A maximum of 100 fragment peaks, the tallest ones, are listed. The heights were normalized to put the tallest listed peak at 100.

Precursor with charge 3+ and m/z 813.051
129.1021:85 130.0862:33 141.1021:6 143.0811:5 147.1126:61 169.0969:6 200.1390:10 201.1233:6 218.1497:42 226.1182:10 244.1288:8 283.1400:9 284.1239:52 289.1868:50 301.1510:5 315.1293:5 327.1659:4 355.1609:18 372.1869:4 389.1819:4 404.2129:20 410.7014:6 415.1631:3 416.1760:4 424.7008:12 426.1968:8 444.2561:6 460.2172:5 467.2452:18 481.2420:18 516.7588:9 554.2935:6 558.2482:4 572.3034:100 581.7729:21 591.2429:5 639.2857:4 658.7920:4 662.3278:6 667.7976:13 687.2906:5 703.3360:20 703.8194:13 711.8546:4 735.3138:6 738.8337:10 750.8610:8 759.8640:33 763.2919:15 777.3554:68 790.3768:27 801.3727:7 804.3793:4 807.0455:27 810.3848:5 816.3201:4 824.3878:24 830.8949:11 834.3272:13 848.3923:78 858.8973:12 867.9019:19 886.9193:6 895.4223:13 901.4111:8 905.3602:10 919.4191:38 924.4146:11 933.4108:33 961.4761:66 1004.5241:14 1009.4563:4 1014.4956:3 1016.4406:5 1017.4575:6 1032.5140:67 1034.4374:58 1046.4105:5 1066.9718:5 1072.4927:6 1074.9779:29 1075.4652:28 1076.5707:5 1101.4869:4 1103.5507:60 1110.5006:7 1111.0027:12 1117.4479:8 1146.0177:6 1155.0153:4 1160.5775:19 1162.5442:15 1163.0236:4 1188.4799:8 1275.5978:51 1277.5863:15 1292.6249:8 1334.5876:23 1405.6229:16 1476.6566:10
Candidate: LSSRSMDALAAGDKDESMPADAAK (almost certain)
Molecular formula: C98H165N29O39S2; Theoretical neutral mass: 2436.1261 Da; Share of listed intensity explained: 83%; Cleavages seen: 19 of 23; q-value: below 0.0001; Protein match: Protein 4.1 homolog isoform X1 (LOC113494423, A0A7E5VJS5); Protein positions: 362-385; Residues the ladder does not order: L1-S2, S3-R4, S5-M6, P19-A20
Peak identities: {"147.11": "y1 +K", "218.15": "y2 +A", "289.19": "y3 +A", "404.21": "y4 +D", "572.30": "y6 +PA", "790.38": "y8 +SM", "919.42": "y9 +E", "460.22": "y9^2+", "1034.44": "y10 +D", "1162.54": "y11 +K", "581.77": "y11^2+", "639.29": "y12^2+ +D", "1334.59": "y13 +G", "667.80": "y13^2+", "1405.62": "y14 +A", "1476.66": "y15 +A", "738.83": "y15^2+", "830.89": "y17^2+ +AL", "201.12": "b2 +LS", "444.26": "b4 +SR", "662.33": "b6 +SM", "777.36": "b7 +D", "389.18": "b7^2+", "848.39": "b8 +A", "424.70": "b8^2+", "961.48": "b9 +L", "481.24": "b9^2+", "1032.51": "b10 +A", "516.76": "b10^2+", "1103.55": "b11 +A", "1160.58": "b12 +G", "1275.60": "b13 +D", "759.86": "b15^2+ +KD", "824.39": "b16^2+ +E", "867.90": "b17^2+ +S", "1017.46": "b20^2+ +MPA", "1074.98": "b21^2+ +D", "1110.50": "b22^2+ +A", "1146.02": "b23^2+ +A", "129.10": "y1-H2O", "130.09": "y1-NH3", "200.14": "y2-H2O", "554.29": "y6-H2O", "901.41": "y9-H2O", "1016.44": "y10-H2O", "658.79": "y13-H2O^2+", "1014.50": "b10-H2O", "750.86": "b15-H2O^2+", "858.90": "b17-H2O^2+", "924.41": "b18-H2O^2+", "1101.49": "b22-H2O^2+", "1004.52": "a10", "807.05": "prec-H2O^3+", "141.10": "internal PA-CO", "143.08": "internal AA", "169.10": "internal PA", "244.13": "internal DK", "284.12": "internal PAD", "301.15": "internal GDK", "315.13": "internal AAGD", "355.16": "internal PADA", "372.19": "internal AGDK", "415.16": "internal MPAD", "416.18": "internal GDKD", "426.20": "internal PADAA", "1111.00": "b22^2+ iso1"}

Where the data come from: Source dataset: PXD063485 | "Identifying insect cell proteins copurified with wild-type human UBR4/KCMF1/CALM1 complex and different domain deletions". Material from Trichoplusia ni was analysed. Recorded for this sample: strain: High Five cells; material: purified recombinant human UBR4/KCMF1/CALM1 complex with copurified insect proteins; extract: HisTrap affinity and size-exclusion purification. Enzymatic digestion was performed using trypsin. MS/MS on Orbitrap Exploris 480, fragmentation by HCD.